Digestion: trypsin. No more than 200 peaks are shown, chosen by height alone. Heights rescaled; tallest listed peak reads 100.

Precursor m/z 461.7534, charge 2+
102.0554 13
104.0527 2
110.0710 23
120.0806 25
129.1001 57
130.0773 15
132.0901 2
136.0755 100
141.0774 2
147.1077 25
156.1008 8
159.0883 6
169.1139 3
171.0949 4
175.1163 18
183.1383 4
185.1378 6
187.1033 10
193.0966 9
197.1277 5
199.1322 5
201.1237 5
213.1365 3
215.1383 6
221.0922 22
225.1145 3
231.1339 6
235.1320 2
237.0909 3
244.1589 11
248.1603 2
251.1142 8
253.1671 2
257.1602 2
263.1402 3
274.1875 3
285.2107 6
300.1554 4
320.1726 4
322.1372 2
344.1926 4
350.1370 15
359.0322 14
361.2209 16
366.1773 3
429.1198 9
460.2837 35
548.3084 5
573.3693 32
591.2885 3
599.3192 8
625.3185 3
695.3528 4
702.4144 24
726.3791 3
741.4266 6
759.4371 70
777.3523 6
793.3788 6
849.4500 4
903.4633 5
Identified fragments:
ion	m/z
y1	175.1163
y2	274.1875
y3	361.2209
y5	573.3693
y6	702.4144
y7	759.4371
b2	221.0922
b3	350.1370
y2-NH3	257.1602
y3-NH3	344.1926
y7-H2O	741.4266
a2	193.0966
a3	322.1372
int(GEI)	300.1554
immonium E	102.0554
immonium Y	136.0755
Peptide: YGEIVSVR (confidence 99%)
Modified residues: none | Molecular formula: C41H67N11O13 | Calculated monoisotopic mass: 921.4920 Da | Mass error: +0.3 ppm | Explained intensity: 48% | Backbone bonds with an ion: 6 of 7 | Precursor neutral mass: 921.492 Da | Order not fixed by the main ion series: I4-V5